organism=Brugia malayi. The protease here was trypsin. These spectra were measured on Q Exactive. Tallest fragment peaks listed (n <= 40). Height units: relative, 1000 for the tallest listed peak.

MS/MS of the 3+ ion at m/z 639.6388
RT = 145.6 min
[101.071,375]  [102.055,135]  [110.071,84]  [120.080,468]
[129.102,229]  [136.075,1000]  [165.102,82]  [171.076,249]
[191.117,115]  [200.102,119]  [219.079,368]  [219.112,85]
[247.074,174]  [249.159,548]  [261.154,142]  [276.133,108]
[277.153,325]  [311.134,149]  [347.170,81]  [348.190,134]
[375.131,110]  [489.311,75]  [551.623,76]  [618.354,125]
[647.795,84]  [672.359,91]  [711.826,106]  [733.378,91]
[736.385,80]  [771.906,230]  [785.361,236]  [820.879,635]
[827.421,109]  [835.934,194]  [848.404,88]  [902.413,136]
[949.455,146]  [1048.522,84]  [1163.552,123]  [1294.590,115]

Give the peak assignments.
ion	m/z
y4	489.31
y5	618.35
y6	733.38
y7	848.40
y8	949.46
y9	1048.52
y10	1163.55
y11	1294.59
y11²⁺	647.80
y12²⁺	711.83
y13²⁺	785.36
y14²⁺	820.88
y15²⁺	902.41
b2	277.15
b3	348.19
y1-H2O	129.10
a2	249.16
int AF-CO	191.12
int MD-CO	219.08
int AF	219.11
int MD	247.07
int FQ	276.13
int AFQ	347.17
int QMD	375.13
Q immonium	101.07
E immonium	102.06
F immonium	120.08
Y immonium	136.08

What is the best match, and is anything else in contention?
- LYAFQMDVTDDESVRK | 99%

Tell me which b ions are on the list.
b2 and b3.